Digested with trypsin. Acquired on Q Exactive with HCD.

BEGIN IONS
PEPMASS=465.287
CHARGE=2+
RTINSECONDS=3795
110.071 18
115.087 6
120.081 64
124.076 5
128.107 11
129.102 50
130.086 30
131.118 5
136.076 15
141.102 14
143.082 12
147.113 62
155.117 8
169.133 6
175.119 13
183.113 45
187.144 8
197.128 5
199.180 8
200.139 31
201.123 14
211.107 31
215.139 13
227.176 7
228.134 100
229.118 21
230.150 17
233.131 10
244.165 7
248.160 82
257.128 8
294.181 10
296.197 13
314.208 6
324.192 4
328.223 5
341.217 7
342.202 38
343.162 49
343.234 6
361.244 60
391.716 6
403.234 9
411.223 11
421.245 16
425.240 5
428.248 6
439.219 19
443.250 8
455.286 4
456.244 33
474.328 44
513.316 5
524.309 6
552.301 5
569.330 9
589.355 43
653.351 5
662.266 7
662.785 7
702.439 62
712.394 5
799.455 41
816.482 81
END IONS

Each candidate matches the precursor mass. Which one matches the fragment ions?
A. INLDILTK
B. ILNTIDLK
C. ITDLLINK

The answer is A.

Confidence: 0.99
Explained peaks:
129.102 y1-H2O+
130.086 y1-NH3+
147.113 y1+
187.144 int LT-CO
197.128 int LT-H2O
199.180 int IL-CO
200.139 a2+
201.123 int LD-CO
211.107 b2-NH3+
215.139 int LT
227.176 int IL
228.134 b2+
229.118 int LD
230.150 y2-H2O+
248.160 y2+
324.192 b3-NH3+
328.223 int ILT
341.217 b3+
342.202 int LDI
343.162 int NLD
343.234 y3-H2O+
361.244 y3+
428.248 a4+
439.219 b4-NH3+
443.250 int DILT
455.286 int LDIL
456.244 b4+
474.328 y4+
552.301 b5-NH3+
569.330 b5+
589.355 y5+
702.439 y6+
799.455 y7-NH3+
816.482 y7+